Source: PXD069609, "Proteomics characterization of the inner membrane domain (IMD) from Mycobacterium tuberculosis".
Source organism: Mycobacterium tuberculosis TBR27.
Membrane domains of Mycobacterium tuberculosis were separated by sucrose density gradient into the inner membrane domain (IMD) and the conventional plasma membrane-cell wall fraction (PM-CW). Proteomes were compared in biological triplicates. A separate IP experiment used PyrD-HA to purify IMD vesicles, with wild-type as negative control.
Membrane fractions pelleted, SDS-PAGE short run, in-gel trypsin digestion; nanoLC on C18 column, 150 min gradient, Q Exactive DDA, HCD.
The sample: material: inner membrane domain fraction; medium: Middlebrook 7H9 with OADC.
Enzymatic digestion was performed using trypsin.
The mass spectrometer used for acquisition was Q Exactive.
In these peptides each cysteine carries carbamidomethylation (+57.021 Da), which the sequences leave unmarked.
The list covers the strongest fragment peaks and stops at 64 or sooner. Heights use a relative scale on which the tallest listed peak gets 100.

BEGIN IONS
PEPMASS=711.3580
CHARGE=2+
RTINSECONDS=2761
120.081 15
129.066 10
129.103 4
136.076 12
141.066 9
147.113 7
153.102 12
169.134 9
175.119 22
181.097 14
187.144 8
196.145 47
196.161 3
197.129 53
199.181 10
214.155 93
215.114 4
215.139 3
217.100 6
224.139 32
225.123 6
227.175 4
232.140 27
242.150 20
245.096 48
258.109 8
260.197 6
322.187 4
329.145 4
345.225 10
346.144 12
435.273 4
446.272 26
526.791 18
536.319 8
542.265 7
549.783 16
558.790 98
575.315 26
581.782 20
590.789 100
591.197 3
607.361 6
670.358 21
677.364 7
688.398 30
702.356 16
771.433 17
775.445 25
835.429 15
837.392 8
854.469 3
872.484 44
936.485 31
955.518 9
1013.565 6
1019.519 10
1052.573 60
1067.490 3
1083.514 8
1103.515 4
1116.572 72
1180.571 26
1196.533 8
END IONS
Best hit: QLPM[+15.9949]TM[+15.9949]LETIGR
How sure: very high, 99%
Modified residues: oxidation on M4 and oxidation on M6
Chemical formula: C59H104N16O20S2
Theoretical neutral mass: 1420.7054 Da
Explained intensity: 70%
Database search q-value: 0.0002
Precursor neutral mass: 1420.701 Da
Stretches of unproven order: Q1-L2
Interpreted peaks: 175.119 y1+; 187.144 int. TI-CO; 197.129 int. TI-H2O; 214.155 a2+; 215.114 y2-NH3+; 215.139 int. TI; 217.100 int. PM[+15.9949]-CO; 224.139 b2-H2O+; 225.123 b2-NH3+; 232.140 y2+; 242.150 b2+; 245.096 int. PM[+15.9949]; 345.225 y3+; 346.144 int. PM[+15.9949]T; 446.272 y4+; 542.265 y9++; 558.790 y10-CH4SO++; 575.315 y5+; 581.782 y10-H2O++; 590.789 y10++; 688.398 y6+; 702.356 precursor-H2O++; 771.433 y7-CH4SO+; 835.429 y7+; 872.484 y8-CH4SO+; 936.485 y8+; 1019.519 y9-CH4SO+; 1083.514 y9+; 1116.572 y10-CH4SO+; 1180.571 y10+